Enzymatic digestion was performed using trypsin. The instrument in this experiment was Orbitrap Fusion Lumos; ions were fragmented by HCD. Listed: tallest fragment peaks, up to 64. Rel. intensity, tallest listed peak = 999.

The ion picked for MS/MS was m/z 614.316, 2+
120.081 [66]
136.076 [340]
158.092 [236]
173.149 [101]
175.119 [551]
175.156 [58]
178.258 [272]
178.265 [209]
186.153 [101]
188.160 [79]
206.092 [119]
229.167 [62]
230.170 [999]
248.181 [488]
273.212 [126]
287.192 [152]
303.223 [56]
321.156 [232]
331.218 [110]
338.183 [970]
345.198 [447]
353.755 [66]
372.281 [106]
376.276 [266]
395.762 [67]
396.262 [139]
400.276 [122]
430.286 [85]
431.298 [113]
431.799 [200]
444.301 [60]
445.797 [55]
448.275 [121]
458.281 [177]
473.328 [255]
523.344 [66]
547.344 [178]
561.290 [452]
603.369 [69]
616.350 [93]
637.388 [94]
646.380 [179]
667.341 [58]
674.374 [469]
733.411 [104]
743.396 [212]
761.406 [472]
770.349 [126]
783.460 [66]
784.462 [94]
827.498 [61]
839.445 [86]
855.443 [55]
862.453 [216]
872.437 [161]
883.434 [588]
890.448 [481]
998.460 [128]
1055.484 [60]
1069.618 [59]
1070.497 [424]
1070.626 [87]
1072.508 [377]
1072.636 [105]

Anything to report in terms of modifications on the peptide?
Yes, it bears a TMT 6/10/11-plex tag on the N-terminus.

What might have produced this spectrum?
[TMT6plex]-DICLSEYR - 99%

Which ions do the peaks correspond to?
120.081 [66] [n/a]
136.076 [340] [immonium Y]
158.092 [236] [y1-NH3]
173.149 [101] [n/a]
175.119 [551] [y1]
175.156 [58] [n/a]
178.258 [272] [n/a]
178.265 [209] [n/a]
186.153 [101] [n/a]
188.160 [79] [n/a]
206.092 [119] [n/a]
229.167 [62] [n/a]
230.170 [999] [tag ion]
248.181 [488] [n/a]
273.212 [126] [n/a]
287.192 [152] [n/a]
303.223 [56] [n/a]
321.156 [232] [y2-NH3]
331.218 [110] [n/a]
338.183 [970] [y2]
345.198 [447] [b1]
353.755 [66] [n/a]
372.281 [106] [n/a]
376.276 [266] [n/a]
395.762 [67] [n/a]
396.262 [139] [n/a]
400.276 [122] [n/a]
430.286 [85] [a2]
431.298 [113] [n/a]
431.799 [200] [n/a]
444.301 [60] [n/a]
445.797 [55] [n/a]
448.275 [121] [n/a]
458.281 [177] [b2]
473.328 [255] [n/a]
523.344 [66] [n/a]
547.344 [178] [n/a]
561.290 [452] [b3]
603.369 [69] [n/a]
616.350 [93] [n/a]
637.388 [94] [n/a]
646.380 [179] [a4]
667.341 [58] [y5]
674.374 [469] [b4]
733.411 [104] [a5]
743.396 [212] [b5-H2O]
761.406 [472] [b5]
770.349 [126] [y6]
783.460 [66] [n/a]
784.462 [94] [n/a]
827.498 [61] [n/a]
839.445 [86] [n/a]
855.443 [55] [n/a]
862.453 [216] [a6]
872.437 [161] [b6-H2O]
883.434 [588] [y7]
890.448 [481] [b6]
998.460 [128] [n/a]
1055.484 [60] [n/a]
1069.618 [59] [n/a]
1070.497 [424] [n/a]
1070.626 [87] [n/a]
1072.508 [377] [n/a]
1072.636 [105] [n/a]